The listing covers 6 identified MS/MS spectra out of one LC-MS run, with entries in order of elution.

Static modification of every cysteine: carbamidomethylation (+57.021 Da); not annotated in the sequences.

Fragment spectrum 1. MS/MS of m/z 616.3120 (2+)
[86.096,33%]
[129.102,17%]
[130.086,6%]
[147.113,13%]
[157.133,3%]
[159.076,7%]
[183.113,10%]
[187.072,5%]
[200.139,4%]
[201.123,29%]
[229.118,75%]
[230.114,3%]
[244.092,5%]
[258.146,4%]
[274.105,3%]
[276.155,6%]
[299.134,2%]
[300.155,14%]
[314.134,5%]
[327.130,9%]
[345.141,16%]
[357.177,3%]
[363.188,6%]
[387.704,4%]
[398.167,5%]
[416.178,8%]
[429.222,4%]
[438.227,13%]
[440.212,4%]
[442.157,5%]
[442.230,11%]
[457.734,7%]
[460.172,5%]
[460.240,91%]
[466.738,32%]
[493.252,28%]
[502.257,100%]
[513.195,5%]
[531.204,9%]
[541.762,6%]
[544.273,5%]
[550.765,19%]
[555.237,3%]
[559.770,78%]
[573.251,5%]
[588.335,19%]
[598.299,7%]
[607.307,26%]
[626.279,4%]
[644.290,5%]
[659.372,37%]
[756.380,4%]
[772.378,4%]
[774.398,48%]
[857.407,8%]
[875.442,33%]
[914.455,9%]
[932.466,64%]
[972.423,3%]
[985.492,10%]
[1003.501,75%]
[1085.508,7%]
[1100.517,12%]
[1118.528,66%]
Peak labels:
86.096 → imm. L/I
129.102 → y1-H2O
130.086 → y1-NH3
147.113 → y1
159.076 → GT internal
187.072 → DA internal
200.139 → AK internal
201.123 → a2
229.118 → b2
230.114 → AGT internal
244.092 → DAG internal
258.146 → y2-H2O
274.105 → GTD internal
276.155 → y2
300.155 → b3
314.134 → PSE internal
345.141 → DAGT internal
357.177 → b4
363.188 → y3
387.704 → y7++
429.222 → y8-H2O++
438.227 → y8++
440.212 → b5-H2O
442.230 → y4-H2O
457.734 → y9-H2O++
460.240 → y4
466.738 → y9++
493.252 → y10-H2O++
502.257 → y10++
550.765 → y11-H2O++
555.237 → b6-H2O
559.770 → y11++
573.251 → b6
588.335 → y5
607.307 → prec-H2O++
626.279 → b7-H2O
644.290 → b7
659.372 → y6
772.378 → b8
774.398 → y7
875.442 → y8
914.455 → y9-H2O
932.466 → y9
985.492 → y10-H2O
1003.501 → y10
1085.508 → b11
1100.517 → y11-H2O
1118.528 → y11
Assignment: IDAGTDAKPSEK
Confidence: 99%

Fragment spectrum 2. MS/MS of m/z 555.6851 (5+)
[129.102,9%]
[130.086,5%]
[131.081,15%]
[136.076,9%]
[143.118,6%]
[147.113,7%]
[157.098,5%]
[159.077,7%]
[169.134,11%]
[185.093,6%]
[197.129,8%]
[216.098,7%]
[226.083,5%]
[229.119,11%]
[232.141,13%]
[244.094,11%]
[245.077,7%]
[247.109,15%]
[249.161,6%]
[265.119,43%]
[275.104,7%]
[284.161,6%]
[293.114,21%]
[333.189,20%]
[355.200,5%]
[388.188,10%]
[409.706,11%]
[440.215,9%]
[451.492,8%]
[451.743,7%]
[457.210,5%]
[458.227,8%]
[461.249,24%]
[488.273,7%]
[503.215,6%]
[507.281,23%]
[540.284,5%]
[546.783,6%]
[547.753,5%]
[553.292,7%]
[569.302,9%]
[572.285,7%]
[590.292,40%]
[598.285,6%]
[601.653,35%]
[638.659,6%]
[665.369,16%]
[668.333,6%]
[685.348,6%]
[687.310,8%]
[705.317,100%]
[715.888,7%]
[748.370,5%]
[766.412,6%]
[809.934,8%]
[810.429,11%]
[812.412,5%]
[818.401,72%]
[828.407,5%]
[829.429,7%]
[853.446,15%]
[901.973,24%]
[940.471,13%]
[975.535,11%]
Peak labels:
129.102 → y1-H2O
130.086 → y1-NH3
131.081 → a2
147.113 → y1
159.077 → b2
284.161 → PVS internal
355.200 → b4
458.227 → PVSSS internal
488.273 → y8++
540.284 → y14+++
569.302 → y15+++
598.285 → b7-H2O
601.653 → y16+++
665.369 → y11++
715.888 → y12++
766.412 → y13++
809.934 → y14++
810.429 → y14++ isotope
853.446 → y15++
901.973 → y16++
975.535 → y8
Assignment: SAPVSSSLNEPSSTTPKEPSHEHLKK
Confidence: 90%
Probably mixed in: EYLDEQTGR (2+, m/z 555.76): y2 232.141, b2 293.114, y3 333.189, y4 461.249, y5 590.292, y6 705.317, y7 818.401

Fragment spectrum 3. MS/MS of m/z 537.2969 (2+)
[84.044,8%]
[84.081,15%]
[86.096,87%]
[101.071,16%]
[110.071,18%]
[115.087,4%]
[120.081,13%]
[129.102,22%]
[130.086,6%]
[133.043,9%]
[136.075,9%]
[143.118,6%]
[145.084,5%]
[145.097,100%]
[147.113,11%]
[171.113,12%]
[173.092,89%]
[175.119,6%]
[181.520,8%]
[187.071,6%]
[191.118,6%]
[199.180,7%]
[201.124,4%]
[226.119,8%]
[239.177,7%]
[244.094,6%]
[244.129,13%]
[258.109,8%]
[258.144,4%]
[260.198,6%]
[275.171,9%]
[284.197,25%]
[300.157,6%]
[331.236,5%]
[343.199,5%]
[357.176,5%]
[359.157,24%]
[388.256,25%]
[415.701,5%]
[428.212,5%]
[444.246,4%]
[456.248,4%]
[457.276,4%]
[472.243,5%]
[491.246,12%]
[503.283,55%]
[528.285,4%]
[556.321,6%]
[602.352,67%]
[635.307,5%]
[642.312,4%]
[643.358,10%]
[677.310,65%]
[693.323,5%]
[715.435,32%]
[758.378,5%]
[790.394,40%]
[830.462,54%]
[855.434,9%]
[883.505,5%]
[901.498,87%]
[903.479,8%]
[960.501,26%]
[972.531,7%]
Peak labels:
84.044 → imm. E-H2O
84.081 → imm. K-NH3
86.096 → imm. L/I
101.071 → imm. Q
129.102 → y1-H2O
130.086 → y1-NH3
143.118 → a2
147.113 → y1
171.113 → b2
258.144 → y2-NH3
275.171 → y2
284.197 → b3
300.157 → LGE internal
472.243 → y9-NH3++
491.246 → y4
528.285 → prec-H2O++
677.310 → y6
790.394 → y7
903.479 → y8
960.501 → y9
Assignment: LGLLGESEQK
Confidence: 99%

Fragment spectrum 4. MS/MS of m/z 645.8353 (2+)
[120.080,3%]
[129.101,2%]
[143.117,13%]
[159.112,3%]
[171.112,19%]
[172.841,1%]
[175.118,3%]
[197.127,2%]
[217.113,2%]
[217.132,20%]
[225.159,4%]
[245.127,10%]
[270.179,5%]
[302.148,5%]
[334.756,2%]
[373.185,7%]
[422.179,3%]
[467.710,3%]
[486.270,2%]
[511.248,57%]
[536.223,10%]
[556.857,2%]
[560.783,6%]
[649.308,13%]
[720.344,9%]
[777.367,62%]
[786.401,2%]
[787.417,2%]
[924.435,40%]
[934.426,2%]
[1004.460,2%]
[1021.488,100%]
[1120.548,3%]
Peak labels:
120.080 → imm. F
143.117 → a2
171.112 → b2
175.118 → y1
197.127 → VP internal
245.127 → y2-NH3
270.179 → b3
302.148 → PFG internal
373.185 → PFGA internal
422.179 → y3
486.270 → PFGAI internal
511.248 → y9++
536.223 → y4
560.783 → y10++
649.308 → y5
720.344 → y6
777.367 → y7
924.435 → y8
1004.460 → y9-NH3
1021.488 → y9
1120.548 → y10
Assignment: GIVPFGAINCSR
Confidence: 99%

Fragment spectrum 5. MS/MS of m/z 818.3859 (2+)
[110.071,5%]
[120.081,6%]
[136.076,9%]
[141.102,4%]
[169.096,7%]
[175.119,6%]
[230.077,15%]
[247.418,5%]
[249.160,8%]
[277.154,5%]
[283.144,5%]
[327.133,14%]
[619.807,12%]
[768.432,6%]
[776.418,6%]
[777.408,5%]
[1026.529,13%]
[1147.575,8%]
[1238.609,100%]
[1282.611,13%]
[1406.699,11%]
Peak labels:
120.081 → imm. F
136.076 → imm. Y
141.102 → PA-CO internal
169.096 → PA internal
175.119 → y1
230.077 → b2
249.160 → YL-CO internal
277.154 → YL internal
327.133 → b3
619.807 → y10++
1026.529 → y8
1238.609 → y10
1406.699 → y12
Assignment: DNPAPDEEYLFGLR
Confidence: 90%

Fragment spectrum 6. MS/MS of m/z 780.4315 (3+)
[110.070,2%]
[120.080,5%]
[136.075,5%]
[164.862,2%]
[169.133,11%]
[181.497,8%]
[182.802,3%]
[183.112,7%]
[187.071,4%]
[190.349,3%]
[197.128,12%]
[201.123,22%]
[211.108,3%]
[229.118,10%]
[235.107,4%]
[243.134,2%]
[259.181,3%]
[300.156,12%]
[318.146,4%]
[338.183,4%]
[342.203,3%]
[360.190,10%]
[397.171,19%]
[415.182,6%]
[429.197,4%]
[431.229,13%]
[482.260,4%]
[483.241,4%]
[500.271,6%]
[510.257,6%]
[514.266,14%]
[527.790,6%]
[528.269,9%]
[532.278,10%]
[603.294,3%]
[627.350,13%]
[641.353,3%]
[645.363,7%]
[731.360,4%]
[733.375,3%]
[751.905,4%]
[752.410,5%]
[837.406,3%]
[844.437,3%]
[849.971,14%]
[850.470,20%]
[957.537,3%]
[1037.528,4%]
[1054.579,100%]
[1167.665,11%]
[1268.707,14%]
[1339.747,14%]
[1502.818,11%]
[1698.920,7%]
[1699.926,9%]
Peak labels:
110.070 → imm. H
136.075 → imm. Y
169.133 → PV-CO internal
187.071 → AD internal
197.128 → PV internal
201.123 → a2
211.108 → b2-H2O
229.118 → b2
235.107 → YA internal
300.156 → b3
338.183 → y2
342.203 → DLI internal
360.190 → PVY internal
397.171 → b4-H2O
415.182 → b4
431.229 → PVYA internal
500.271 → a5
510.257 → b5-H2O
527.790 → y8++
528.269 → b5
532.278 → PVYAT internal
603.294 → y4
641.353 → b6
645.363 → PVYATL internal
731.360 → y5
751.905 → y12++
752.410 → y12++ isotope
844.437 → y6
849.971 → y14++
850.470 → y14++ isotope
957.537 → y7
1054.579 → y8
1167.665 → y9
1268.707 → y10
1339.747 → y11
1502.818 → y12
1698.920 → y14
1699.926 → y14 isotope
Assignment: EVADLIPVYATLPLLQQHYR
Confidence: 99%

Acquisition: Organism: Toxoplasma gondii ME49. Sample details: strain: ME49; extract: in-gel tryptic digest. Proteolytic enzyme: trypsin. The measurements were made on Orbitrap Eclipse.